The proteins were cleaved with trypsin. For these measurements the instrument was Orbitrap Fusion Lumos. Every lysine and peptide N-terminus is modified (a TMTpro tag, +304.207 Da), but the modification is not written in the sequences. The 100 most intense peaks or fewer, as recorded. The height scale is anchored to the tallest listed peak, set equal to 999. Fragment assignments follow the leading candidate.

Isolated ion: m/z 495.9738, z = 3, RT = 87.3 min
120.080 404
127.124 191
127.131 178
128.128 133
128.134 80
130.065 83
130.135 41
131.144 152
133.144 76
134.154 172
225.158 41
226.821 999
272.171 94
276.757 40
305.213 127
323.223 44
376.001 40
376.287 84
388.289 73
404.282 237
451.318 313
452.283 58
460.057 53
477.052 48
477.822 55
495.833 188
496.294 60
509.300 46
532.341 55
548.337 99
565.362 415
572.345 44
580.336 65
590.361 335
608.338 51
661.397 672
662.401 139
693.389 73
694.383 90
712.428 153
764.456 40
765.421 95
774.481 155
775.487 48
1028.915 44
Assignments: imm. F 120.080, tag reporter 127.124, tag reporter 127.131, tag reporter 128.128, tag reporter 128.134, tag reporter 130.135, tag reporter 131.144, tag reporter 133.144, tag reporter 134.154, tag ion 305.213, a1 376.287, b1 404.282, y1 451.318, y2-NH3 548.337, y2 565.362, b2-H2O 572.345, b2 590.361, b3 661.397, b3 iso1 662.401, y3 712.428, b4 774.481, b4 iso1 775.487
Sequence: VWALFNK - 99%
Modifications: only the fixed ones | Bond coverage: 6 of 6 | Order not shown by the fragments: none